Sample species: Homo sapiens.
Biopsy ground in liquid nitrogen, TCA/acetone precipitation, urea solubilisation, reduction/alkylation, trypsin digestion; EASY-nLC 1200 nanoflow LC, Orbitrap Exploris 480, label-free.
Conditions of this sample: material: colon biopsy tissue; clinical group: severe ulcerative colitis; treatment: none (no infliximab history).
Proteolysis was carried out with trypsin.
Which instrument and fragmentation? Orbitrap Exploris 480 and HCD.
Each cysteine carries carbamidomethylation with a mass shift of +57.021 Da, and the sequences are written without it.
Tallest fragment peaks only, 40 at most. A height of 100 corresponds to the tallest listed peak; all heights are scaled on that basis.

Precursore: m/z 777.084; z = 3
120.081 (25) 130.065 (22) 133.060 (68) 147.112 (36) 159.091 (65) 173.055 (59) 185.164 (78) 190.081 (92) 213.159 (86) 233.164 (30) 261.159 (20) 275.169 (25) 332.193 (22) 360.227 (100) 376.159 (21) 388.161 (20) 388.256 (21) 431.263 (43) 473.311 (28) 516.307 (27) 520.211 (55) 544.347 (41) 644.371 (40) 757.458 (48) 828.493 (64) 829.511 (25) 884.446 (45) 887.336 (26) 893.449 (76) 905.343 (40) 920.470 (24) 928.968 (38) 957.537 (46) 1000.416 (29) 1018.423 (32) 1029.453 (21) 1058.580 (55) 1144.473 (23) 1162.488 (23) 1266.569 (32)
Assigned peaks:
y1	147.112
y2	275.169
y3	388.256
y4	516.307
y5	644.371
y6	757.458
y7	828.493
y8	957.537
y9	1058.580
y16(2+)	893.449
y17(2+)	928.968
b2	213.159
b3	360.227
b4	473.311
b5	544.347
y16-18(2+)	884.446
a2	185.164
internal FI-28	233.164
internal FI	261.159
internal FIA	332.193
internal VFIA	431.263
immonium F	120.081
Proposed peptide: IVFIAPTDQGTQTEALQQLQK
ID confidence: confident
Formula: C103H169N27O34
Matched intensity: 59%
Bond coverage: 13 of 20
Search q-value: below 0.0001
Source protein: 55 kDa erythrocyte membrane protein (MPP1, Q00013)
Specificity: one end was not made by the enzyme
Order not shown by the fragments: I1-V2, P6-Q12